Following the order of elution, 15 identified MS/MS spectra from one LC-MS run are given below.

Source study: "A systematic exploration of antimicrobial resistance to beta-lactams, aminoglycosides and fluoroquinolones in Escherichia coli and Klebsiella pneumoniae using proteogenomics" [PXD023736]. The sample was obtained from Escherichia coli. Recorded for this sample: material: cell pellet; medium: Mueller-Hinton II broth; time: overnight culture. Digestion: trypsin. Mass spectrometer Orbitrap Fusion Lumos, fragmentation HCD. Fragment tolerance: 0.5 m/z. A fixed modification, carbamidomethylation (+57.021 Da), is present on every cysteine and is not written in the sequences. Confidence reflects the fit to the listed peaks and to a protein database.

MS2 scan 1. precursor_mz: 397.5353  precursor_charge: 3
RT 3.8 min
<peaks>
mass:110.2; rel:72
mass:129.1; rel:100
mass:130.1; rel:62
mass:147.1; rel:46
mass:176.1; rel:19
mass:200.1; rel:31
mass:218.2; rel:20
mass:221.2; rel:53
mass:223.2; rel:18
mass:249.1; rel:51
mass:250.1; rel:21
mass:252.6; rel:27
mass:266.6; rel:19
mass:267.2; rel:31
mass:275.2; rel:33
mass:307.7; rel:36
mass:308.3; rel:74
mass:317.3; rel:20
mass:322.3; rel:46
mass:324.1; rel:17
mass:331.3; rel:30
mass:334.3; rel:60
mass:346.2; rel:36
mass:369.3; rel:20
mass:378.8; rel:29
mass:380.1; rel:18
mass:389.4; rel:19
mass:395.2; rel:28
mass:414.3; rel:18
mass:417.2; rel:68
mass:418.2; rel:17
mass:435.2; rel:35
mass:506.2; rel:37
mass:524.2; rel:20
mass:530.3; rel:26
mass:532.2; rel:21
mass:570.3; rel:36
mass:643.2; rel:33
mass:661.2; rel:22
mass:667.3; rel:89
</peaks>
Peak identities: 110.2 (imm H), 129.1 (y1-H2O), 147.1 (y1), 200.1 (y2-H2O), 218.2 (y2), 267.2 (b2), 275.2 (y3), 324.1 (b3), 331.3 (b6++), 334.3 (y7++), 346.2 (y4), 378.8 (b7-H2O++), 414.3 (b8-H2O++), 417.2 (y5), 418.2 (y5 13C), 524.2 (b5), 530.3 (y6), 661.2 (b6), 667.3 (y7)
Shortlist: {"EHGEAHIAAGAK": 0.99}
PTMs: none | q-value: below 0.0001

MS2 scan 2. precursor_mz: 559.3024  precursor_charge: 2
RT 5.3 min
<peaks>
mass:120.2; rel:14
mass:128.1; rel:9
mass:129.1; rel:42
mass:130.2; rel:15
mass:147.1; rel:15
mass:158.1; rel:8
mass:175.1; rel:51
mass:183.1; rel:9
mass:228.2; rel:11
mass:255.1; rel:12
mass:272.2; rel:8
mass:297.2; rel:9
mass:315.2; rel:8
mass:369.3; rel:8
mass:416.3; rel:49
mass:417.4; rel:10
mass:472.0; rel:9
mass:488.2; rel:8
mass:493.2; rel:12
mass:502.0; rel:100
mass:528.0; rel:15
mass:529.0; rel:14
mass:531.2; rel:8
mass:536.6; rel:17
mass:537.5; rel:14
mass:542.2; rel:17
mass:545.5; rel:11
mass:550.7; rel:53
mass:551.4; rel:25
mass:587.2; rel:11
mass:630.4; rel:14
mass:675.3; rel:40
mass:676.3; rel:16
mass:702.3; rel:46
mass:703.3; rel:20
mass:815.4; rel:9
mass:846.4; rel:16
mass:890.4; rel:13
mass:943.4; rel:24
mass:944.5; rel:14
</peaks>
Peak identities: 158.1 (y1-NH3), 175.1 (y1), 255.1 (b2-NH3), 272.2 (b2), 416.3 (y3), 417.4 (y3 13C), 488.2 (b4), 502.0 (y8++), 531.2 (y4), 550.7 (precursor-H2O++), 587.2 (b5), 630.4 (y5), 702.3 (b6), 703.3 (b6 13C), 815.4 (b7), 846.4 (y7), 943.4 (b8), 944.5 (b8 13C)
Shortlist: {"DRSEVDLKR": 0.99}
PTMs: none | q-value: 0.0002

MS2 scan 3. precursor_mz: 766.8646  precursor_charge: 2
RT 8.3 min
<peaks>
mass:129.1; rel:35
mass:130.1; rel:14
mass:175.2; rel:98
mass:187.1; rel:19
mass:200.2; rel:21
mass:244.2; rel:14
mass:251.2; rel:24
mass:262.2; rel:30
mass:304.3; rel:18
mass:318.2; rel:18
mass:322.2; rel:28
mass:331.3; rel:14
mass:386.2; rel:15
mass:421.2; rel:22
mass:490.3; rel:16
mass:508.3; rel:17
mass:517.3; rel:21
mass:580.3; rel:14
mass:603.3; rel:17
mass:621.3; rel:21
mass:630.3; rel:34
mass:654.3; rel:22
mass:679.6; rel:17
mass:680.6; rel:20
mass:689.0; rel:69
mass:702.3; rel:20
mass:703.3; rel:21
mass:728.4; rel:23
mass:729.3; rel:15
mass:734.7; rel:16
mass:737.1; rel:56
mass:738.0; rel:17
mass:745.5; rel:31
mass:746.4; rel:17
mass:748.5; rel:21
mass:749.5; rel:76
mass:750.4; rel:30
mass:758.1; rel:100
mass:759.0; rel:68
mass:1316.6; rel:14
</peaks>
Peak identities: 129.1 (a1), 175.2 (y1), 331.3 (y2), 630.3 (b6), 689.0 (y12++), 728.4 (b7-NH3), 745.5 (b7), 746.4 (b7 13C), 758.1 (precursor-H2O++)
Shortlist: {"RGFPGDDEEAQRR": 0.90}
PTMs: none | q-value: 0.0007

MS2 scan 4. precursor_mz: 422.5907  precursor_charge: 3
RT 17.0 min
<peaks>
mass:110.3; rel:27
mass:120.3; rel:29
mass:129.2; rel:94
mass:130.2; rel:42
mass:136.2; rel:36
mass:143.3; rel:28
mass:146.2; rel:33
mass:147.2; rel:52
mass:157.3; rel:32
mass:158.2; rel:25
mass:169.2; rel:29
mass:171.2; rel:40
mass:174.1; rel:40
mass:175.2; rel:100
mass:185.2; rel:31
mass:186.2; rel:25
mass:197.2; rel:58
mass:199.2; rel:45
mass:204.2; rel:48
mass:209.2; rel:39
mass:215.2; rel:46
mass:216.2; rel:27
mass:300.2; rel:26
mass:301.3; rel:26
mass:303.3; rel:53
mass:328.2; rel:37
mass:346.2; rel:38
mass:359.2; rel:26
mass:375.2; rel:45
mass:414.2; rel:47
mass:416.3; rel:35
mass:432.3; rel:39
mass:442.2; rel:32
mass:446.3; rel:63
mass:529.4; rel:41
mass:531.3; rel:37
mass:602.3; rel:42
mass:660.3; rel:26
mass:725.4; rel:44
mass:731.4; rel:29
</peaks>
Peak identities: 169.2 (a2), 175.2 (y1), 197.2 (b2), 303.3 (y2), 416.3 (y3), 529.4 (y4), 725.4 (y6)
Shortlist: {"VPTNEPVIIKR": 0.99}
PTMs: none | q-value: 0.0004

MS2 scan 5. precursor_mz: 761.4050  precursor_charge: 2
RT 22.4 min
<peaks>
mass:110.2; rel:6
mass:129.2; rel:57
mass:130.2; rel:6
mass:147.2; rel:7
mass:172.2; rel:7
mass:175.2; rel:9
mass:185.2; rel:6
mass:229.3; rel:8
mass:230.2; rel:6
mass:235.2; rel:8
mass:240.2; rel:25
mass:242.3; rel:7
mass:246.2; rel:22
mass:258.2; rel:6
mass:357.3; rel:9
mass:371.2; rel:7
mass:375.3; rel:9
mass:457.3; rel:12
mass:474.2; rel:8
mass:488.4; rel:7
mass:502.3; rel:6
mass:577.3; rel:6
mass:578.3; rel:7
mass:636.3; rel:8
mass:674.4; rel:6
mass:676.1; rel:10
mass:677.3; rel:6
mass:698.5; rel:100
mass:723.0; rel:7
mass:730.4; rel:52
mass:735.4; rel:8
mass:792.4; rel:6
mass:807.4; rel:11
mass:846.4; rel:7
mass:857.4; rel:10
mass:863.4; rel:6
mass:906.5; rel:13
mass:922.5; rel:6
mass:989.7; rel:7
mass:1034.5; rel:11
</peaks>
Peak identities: 110.2 (imm H), 172.2 (b2), 229.3 (y2-NH3), 246.2 (y2), 357.3 (y3-H2O), 375.3 (y3), 488.4 (y4), 676.1 (y12++), 698.5 (y6-NH3), 807.4 (b8), 906.5 (b9), 1034.5 (b10)
Shortlist: {"GNPSHSNLVQIEKV": 0.90}
PTMs: none | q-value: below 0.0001

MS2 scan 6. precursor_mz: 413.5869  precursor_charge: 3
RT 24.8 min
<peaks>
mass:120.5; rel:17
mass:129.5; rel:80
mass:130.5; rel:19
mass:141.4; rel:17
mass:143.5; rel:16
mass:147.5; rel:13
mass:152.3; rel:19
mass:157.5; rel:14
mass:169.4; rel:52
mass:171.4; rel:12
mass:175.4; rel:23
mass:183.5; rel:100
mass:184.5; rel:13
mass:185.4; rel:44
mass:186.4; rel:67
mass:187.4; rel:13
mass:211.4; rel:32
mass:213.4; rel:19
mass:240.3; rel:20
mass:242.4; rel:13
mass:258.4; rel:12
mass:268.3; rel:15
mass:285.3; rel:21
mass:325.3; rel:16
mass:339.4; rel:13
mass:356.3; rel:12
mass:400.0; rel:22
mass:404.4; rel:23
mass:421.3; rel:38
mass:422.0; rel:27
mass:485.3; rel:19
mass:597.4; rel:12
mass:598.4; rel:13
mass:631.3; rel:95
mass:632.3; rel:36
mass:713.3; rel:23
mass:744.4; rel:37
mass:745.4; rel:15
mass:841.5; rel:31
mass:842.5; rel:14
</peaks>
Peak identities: 186.4 (b2), 211.4 (y6+++), 285.3 (b3), 404.4 (y3), 421.3 (y8++), 631.3 (y6), 632.3 (y6 13C), 744.4 (y7), 745.4 (y7 13C), 841.5 (y8), 842.5 (y8 13C)
Shortlist: {"GQVLPIGGLKEK": 0.99}
PTMs: none | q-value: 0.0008

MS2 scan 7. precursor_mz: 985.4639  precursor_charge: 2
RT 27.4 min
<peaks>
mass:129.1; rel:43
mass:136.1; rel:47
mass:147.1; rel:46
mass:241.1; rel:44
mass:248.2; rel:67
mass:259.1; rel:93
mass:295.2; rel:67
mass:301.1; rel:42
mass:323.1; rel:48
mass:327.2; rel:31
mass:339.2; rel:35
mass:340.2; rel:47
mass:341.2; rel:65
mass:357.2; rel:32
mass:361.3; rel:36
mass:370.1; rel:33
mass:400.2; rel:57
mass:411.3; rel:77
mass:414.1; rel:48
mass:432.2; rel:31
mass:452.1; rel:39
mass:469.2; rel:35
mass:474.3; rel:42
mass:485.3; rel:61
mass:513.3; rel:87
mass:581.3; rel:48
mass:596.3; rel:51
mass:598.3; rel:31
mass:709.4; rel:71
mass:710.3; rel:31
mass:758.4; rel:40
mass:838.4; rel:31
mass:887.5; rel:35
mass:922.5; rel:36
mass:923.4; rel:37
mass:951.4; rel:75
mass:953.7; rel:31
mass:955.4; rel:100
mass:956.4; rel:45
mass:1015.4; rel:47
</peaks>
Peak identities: 129.1 (y1-H2O), 136.1 (imm Y), 147.1 (y1), 248.2 (y2), 411.3 (y3), 955.4 (y8), 956.4 (y8 13C), 1015.4 (b10)
Shortlist: {"ISVM(+15.99)GHGM(+15.99)GIPSCSIYTK": 0.90}
PTMs: oxidation on M4 and oxidation on M8 | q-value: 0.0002

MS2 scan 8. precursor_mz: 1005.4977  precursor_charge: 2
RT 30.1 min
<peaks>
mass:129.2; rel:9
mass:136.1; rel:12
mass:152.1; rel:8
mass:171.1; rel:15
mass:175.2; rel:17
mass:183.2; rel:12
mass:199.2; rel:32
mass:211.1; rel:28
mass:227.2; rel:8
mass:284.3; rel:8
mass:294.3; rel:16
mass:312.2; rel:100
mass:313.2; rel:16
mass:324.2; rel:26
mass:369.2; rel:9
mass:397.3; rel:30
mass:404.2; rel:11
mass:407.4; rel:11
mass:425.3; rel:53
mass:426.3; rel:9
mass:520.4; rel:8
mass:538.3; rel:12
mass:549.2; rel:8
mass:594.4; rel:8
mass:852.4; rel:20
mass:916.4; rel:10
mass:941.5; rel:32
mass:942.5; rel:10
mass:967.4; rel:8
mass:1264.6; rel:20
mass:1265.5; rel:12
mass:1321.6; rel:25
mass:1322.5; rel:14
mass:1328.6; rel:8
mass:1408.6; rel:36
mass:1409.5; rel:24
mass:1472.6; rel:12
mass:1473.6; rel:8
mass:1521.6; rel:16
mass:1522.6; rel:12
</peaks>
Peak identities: 136.1 (imm Y), 171.1 (a2), 175.2 (y1), 199.2 (b2), 284.3 (a3), 294.3 (b3-H2O), 312.2 (b3), 397.3 (a4), 407.4 (b4-H2O), 425.3 (b4), 426.3 (b4 13C), 520.4 (b5-H2O), 538.3 (b5), 916.4 (y7), 1328.6 (y11), 1472.6 (y13), 1473.6 (y13 13C)
Shortlist: {"TPLIISGPAEDSSEM(+15.99)YKR": 0.90}
PTMs: oxidation on M15 | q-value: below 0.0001

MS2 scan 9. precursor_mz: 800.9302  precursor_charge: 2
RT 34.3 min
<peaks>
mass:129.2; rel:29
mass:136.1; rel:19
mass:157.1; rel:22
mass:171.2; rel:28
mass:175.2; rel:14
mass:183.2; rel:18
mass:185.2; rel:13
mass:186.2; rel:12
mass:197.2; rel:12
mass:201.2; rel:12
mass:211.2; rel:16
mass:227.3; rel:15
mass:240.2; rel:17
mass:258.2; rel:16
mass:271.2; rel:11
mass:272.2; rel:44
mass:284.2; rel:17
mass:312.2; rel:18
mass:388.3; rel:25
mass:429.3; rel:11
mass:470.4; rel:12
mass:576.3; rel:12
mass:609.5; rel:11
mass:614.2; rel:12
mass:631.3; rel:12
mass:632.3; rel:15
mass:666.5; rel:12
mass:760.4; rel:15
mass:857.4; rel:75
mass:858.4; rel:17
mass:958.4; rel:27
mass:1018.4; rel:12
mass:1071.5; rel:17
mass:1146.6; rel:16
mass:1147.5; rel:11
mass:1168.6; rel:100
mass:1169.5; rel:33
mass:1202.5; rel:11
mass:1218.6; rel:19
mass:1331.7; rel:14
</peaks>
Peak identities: 129.2 (y1-H2O), 171.2 (b2), 258.2 (y2-H2O), 609.5 (y11++), 614.2 (y5-H2O), 632.3 (y5), 666.5 (y12++), 760.4 (y6), 1071.5 (y9-H2O), 1146.6 (y10), 1147.5 (y10 13C), 1331.7 (y12)
Shortlist: {"IGVNAGSLEKDLQEK": 0.90}
PTMs: none | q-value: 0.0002

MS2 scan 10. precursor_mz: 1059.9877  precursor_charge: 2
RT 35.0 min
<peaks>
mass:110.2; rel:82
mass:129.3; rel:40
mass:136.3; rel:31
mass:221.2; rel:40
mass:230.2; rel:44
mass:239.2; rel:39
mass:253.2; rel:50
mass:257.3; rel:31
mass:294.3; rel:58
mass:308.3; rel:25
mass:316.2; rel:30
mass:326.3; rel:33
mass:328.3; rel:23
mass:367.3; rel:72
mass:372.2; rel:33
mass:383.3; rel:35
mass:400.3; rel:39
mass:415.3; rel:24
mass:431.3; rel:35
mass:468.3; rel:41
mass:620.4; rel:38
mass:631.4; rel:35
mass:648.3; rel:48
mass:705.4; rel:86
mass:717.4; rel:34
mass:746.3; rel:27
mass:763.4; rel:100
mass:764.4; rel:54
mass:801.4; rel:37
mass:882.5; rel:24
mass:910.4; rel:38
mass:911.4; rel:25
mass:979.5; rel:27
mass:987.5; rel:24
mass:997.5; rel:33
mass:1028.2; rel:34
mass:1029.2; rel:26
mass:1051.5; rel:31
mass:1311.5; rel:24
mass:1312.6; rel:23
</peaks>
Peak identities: 110.2 (imm H), 136.3 (imm Y), 294.3 (y2), 308.3 (b3-H2O), 326.3 (b3), 383.3 (b4), 431.3 (y3), 620.4 (a6), 631.4 (b6-NH3), 648.3 (b6), 746.3 (b7-NH3), 763.4 (b7), 764.4 (b7 13C), 882.5 (a8), 910.4 (b8), 911.4 (b8 13C), 979.5 (b9-H2O), 997.5 (b9), 1051.5 (y9), 1311.5 (b13), 1312.6 (b13 13C)
Shortlist: {"(-17.03)-QTLGQHDFSAGEGLYTHM(+15.99)K": 0.90}
PTMs: cyclisation to pyroglutamate on the N-terminus and oxidation on M18 | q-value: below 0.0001

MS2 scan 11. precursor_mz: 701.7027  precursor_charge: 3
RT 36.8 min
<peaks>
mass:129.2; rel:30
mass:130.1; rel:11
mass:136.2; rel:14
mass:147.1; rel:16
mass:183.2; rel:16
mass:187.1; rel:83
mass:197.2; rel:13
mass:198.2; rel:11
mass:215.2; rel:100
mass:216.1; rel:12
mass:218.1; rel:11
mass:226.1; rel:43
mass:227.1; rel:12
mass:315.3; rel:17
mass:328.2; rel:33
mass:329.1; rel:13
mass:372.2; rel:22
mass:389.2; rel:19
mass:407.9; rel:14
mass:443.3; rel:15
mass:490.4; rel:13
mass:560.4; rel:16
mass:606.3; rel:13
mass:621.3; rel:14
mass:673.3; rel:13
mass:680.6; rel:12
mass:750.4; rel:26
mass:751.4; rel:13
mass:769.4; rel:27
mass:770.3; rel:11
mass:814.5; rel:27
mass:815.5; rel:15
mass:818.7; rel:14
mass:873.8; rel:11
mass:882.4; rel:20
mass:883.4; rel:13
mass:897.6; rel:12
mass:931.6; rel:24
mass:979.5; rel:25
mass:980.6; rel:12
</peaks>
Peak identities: 129.2 (y1-H2O), 136.2 (imm Y), 147.1 (y1), 215.2 (a2), 218.1 (y2), 315.3 (y3), 372.2 (y4), 443.3 (y5), 490.4 (y9++), 606.3 (y6), 621.3 (y16+++), 680.6 (y12++), 769.4 (y7), 770.3 (y7 13C), 818.7 (y14++), 882.4 (y8 or y15++), 979.5 (y9), 980.6 (y9 13C)
Shortlist: {"ELPQYIKDHPIYYAGPAK": 0.99}
PTMs: none | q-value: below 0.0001

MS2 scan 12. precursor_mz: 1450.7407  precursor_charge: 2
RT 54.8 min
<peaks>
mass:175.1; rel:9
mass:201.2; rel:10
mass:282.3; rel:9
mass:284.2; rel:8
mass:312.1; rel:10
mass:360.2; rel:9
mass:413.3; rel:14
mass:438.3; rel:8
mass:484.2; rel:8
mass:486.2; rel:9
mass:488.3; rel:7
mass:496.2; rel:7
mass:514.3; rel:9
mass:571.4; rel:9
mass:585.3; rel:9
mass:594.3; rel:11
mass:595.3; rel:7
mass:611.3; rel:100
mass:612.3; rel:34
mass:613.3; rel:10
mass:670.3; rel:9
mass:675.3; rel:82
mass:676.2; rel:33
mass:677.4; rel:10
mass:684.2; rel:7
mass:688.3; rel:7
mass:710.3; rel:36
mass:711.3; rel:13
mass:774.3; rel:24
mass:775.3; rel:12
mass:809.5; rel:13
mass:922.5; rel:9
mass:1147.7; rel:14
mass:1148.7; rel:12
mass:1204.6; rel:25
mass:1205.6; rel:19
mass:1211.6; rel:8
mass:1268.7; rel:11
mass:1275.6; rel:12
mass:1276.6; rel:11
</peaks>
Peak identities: 175.1 (y1), 201.2 (b2), 282.3 (b3-H2O), 360.2 (y3), 670.3 (b7-H2O), 675.3 (y6), 676.2 (y6 13C), 688.3 (b7), 774.3 (y7), 775.3 (y7 13C), 1211.6 (y11), 1268.7 (y12)
Shortlist: {"VTVETTGIDSEITSQAGPQLVVPAM(+15.99)NAR": 0.90}
PTMs: oxidation on M25 | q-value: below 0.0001

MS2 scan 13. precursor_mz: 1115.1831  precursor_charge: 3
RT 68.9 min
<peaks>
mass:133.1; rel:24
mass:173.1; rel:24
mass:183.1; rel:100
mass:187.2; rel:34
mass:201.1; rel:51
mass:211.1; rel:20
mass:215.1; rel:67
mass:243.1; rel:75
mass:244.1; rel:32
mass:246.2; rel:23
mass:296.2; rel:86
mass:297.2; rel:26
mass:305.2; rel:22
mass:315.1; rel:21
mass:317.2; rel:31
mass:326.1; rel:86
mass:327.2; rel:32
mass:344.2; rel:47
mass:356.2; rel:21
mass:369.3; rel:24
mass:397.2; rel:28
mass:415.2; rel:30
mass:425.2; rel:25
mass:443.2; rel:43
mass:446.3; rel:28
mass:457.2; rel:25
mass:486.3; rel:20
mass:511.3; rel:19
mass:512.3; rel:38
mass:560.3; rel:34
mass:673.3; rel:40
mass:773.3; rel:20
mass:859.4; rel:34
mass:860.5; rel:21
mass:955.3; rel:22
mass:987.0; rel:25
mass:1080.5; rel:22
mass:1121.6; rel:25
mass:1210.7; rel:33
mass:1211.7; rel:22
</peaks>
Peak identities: 173.1 (a2), 183.1 (b2-H2O), 201.1 (b2), 246.2 (y2), 296.2 (b3-H2O), 317.2 (y3), 415.2 (a4), 425.2 (b4-H2O), 443.2 (b4), 446.3 (y4), 560.3 (y5), 673.3 (y6), 859.4 (y8), 987.0 (y17++), 1121.6 (y10)
Shortlist: {"VTLELSGCPIDADGFCPM(+15.99)DKFDSVLNEAVK": 0.90}
PTMs: oxidation on M18 | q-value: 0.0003

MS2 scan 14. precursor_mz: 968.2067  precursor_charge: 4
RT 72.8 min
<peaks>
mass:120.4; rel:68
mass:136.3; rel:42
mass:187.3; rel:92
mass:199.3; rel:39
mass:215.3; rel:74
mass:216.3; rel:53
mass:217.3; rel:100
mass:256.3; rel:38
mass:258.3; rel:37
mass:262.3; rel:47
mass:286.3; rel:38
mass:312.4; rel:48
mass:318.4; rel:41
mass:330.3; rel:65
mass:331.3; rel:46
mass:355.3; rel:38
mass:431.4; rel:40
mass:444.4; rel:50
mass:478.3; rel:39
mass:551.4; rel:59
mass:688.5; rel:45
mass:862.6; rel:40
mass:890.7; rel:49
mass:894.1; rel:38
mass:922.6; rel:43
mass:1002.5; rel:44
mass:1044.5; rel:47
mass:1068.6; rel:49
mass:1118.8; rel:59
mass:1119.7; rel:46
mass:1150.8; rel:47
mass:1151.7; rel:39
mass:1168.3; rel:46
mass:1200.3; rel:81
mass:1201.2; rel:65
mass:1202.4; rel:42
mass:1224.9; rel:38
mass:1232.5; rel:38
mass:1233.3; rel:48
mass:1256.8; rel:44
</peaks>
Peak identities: 120.4 (imm F), 136.3 (imm Y), 187.3 (a2), 215.3 (b2), 330.3 (b3), 431.4 (b4), 551.4 (y5), 688.5 (y6), 922.6 (y17++), 1150.8 (y21++), 1232.5 (y22++)
Shortlist: {"ITDTSSVFNTDLLYTIELGHGLNVAECM(+15.99)AHSAM(+15.99)AR": 0.90}
PTMs: oxidation on M28 and oxidation on M33 | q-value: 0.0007

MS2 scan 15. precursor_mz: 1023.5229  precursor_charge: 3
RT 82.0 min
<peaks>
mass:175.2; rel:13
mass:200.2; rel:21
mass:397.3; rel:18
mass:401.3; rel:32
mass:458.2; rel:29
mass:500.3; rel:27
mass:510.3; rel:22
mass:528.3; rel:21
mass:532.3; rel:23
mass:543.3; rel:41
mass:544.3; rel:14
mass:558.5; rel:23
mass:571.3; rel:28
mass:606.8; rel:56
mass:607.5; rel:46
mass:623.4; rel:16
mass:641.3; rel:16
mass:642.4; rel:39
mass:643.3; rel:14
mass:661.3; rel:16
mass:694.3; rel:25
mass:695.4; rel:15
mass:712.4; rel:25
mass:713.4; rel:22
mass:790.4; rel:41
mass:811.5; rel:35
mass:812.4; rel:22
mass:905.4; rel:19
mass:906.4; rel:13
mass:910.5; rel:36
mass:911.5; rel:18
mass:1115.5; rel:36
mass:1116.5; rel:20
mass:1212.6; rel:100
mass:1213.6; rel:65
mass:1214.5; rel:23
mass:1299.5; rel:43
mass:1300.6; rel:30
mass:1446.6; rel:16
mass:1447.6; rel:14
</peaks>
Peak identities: 175.2 (y1), 458.2 (y4-NH3), 500.3 (a7), 510.3 (b7-H2O), 528.3 (b7), 532.3 (y5), 558.5 (y10++), 606.8 (y11++), 623.4 (b8-H2O), 641.3 (b8), 661.3 (y6), 694.3 (b9-H2O), 695.4 (b9-H2O 13C), 712.4 (b9), 790.4 (y7), 811.5 (b10), 812.4 (b10 13C), 905.4 (y8), 906.4 (y8 13C), 910.5 (b11), 911.5 (b11 13C), 1115.5 (y10), 1116.5 (y10 13C), 1212.6 (y11), 1213.6 (y11 13C), 1299.5 (y12), 1300.6 (y12 13C), 1446.6 (y13), 1447.6 (y13 13C)
Shortlist: {"SGVGGGILAVVPGVM(+15.99)GIAAFSPPLDEEGNSVR": 0.90}
PTMs: oxidation on M15 | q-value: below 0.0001